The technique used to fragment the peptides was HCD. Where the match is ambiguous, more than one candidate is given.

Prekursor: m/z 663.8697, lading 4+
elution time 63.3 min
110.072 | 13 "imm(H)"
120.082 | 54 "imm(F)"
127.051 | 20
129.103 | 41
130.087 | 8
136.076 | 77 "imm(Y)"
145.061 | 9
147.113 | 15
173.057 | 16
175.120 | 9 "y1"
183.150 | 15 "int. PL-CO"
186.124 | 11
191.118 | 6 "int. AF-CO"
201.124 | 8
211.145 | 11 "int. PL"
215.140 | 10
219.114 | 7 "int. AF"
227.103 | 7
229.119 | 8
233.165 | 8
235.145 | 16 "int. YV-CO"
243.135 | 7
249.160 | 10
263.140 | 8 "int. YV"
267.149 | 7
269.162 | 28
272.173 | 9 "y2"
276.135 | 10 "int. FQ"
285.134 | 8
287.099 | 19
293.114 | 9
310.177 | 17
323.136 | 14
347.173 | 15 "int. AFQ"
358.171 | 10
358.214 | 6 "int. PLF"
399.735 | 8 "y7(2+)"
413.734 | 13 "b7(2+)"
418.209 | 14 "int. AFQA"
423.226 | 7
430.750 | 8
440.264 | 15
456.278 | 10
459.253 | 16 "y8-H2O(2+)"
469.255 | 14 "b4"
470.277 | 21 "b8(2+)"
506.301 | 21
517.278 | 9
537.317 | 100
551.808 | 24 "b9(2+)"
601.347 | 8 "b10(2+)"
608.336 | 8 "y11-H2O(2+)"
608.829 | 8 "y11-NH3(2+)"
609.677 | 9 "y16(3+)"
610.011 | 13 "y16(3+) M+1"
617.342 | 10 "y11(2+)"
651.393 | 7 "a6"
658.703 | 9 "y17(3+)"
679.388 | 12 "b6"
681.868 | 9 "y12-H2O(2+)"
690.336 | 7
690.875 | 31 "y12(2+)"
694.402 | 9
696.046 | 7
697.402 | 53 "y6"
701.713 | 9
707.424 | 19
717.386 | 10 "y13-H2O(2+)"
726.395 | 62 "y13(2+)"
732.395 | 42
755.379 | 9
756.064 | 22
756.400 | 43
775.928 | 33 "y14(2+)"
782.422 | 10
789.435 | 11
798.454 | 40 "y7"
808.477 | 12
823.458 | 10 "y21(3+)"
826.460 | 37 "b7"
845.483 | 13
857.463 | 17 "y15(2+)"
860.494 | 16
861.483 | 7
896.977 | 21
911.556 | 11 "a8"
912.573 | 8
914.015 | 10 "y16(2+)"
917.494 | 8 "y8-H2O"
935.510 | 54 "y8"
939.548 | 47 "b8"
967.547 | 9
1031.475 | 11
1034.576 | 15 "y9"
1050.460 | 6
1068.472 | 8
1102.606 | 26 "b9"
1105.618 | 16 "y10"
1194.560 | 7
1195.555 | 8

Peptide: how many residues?
Residue count: 23.

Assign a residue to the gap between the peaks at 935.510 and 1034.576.
A difference of 99.066 is observed; it matches valine (V), residue mass 99.068.

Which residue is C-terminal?
R, arginine.

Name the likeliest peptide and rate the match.
  SPQRPLFLYVAFQAVHTPLQSPR	0.99

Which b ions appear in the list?
b4, b6, b7, b8, b9 and b10.